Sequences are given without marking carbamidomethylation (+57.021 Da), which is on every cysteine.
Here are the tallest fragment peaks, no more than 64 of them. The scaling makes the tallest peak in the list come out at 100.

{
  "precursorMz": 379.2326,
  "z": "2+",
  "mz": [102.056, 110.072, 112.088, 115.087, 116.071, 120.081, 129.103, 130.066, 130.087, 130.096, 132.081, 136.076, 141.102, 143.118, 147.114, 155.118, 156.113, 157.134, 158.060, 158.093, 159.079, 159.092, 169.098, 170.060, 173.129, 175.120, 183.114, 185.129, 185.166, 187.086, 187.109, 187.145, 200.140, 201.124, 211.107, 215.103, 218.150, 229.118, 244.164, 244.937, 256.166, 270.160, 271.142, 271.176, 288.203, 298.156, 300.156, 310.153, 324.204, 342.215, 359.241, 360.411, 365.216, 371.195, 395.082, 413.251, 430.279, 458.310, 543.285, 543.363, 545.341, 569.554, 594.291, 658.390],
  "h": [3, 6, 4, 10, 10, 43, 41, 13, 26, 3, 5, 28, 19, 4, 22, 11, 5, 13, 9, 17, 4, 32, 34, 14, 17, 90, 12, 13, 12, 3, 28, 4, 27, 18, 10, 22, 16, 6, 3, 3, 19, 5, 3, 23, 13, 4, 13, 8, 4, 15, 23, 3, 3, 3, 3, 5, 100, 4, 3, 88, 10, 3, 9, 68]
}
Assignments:
ion	m/z
immonium R-NH3	112.088
int IA-CO	157.134
y1-NH3	158.093
y1	175.120
int IA	185.129
a2	187.109
int DI-CO	201.124
b2	215.103
int DI	229.118
int IAA	256.166
y2-NH3	271.176
y2	288.203
int DIA	300.156
y3-NH3	342.215
y3	359.241
int DIAA	371.195
y4-NH3	413.251
y4	430.279
y5	543.363
y6	658.390
First choice: VDIAALR
Conf.: uncertain, 50%
Other possibilities: VDIAAIR, uncertain, 50%
The I/L forms fit the peaks equally well.

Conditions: Sample: Neurospora crassa. The sample: strain: FGSC 2489; genotype: wild type; medium: Vogel's salts, pre-grown on 2% sucrose; treatment: D-xylose; dose: 2 mM; time: 2 minute. Proteins were digested with trypsin. MS used: Q Exactive.